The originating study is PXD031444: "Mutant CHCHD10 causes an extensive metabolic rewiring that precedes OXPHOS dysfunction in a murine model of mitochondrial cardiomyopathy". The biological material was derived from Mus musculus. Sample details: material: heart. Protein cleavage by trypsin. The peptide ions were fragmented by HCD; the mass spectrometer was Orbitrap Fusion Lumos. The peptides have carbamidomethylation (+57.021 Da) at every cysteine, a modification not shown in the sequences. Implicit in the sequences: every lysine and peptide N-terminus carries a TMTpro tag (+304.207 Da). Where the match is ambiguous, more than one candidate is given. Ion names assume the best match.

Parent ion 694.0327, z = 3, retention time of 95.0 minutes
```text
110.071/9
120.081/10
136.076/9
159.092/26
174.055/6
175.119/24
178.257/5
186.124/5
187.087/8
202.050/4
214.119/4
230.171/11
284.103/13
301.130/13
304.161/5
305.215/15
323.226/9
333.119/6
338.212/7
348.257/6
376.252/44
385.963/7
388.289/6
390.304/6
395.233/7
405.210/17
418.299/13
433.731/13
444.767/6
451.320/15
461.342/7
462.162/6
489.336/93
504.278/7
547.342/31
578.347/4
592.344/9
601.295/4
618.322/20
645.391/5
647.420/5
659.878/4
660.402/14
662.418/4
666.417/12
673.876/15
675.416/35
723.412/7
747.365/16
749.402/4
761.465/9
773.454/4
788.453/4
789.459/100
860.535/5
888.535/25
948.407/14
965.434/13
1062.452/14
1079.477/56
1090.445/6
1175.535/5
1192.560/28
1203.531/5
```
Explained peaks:
mz,ion
789.459,b4
489.336,b2
1079.477,y8
376.252,b1
675.416,b3
1192.560,y9
159.092,immonium W
888.535,b5
175.119,y1
618.322,y5
405.210,y3
747.365,y6
305.215,cleaved tag
1062.452,y8-NH3
948.407,y7-NH3
301.130,internal-WN
965.434,y7
761.465,a4
504.278,y4
461.342,a2
348.257,a1
333.119,internal-NW(+31.99)
462.162,internal-NW(+31.99)E
647.420,a3
186.124,internal-NV-CO
860.535,a5
304.161,y2
1175.535,y9-NH3
601.295,y5-NH3
214.119,internal-NV
Putative peptide: AIWNVINW(+31.99)ENVTER (0.90)
Mods: dioxidation on W8 | Calculated mass: 2079.0710 Da | Error: +2.5 ppm | Cleavages seen: 13 of 13 | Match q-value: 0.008 | Stretches of unproven order: none